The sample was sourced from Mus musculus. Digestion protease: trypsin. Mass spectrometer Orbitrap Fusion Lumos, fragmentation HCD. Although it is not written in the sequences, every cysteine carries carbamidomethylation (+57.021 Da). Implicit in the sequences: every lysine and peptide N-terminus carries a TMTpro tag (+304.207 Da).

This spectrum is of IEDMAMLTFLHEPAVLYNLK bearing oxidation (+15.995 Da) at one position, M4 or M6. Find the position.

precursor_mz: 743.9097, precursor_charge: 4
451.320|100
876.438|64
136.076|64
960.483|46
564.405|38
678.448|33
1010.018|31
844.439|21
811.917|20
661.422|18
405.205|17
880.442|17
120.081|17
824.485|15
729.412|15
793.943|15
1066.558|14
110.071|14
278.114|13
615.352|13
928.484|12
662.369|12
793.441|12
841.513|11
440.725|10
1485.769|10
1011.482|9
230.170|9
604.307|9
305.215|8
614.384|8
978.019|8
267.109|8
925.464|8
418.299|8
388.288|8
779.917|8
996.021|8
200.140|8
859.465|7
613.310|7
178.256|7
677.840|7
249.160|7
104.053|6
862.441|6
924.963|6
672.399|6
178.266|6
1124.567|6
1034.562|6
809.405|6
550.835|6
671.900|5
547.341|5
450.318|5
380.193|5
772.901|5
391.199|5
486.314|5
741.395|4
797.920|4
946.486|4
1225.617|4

The assignment to M4 agrees with b4 at 809.405 and b5 at 880.442, while the assignment to M6 does not. Site = M4; peptide = IEDM(+15.99)AMLTFLHEPAVLYNLK.

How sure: 99%
Fragment assignments:
y1	451.320
y2	564.405
y3	678.448
y4	841.513
b1	418.299
b2	547.341
b3	662.369
b4	809.405
b5	880.442
b6	1011.482
b7	1124.567
b8	1225.617
b10	1485.769
b11++	811.917
b12++	876.438
b13++	924.963
b14++	960.483
b15++	1010.018
b16++	1066.558
y3-NH3	661.422
y4-NH3	824.485
int(HE)	267.109
int(YN)	278.114
int(LHE)	380.193
int(LYN)	391.199
imm. M	104.053
imm. H	110.071
imm. F	120.081
imm. Y	136.076
intact tag	305.215
b13++ iso1	925.464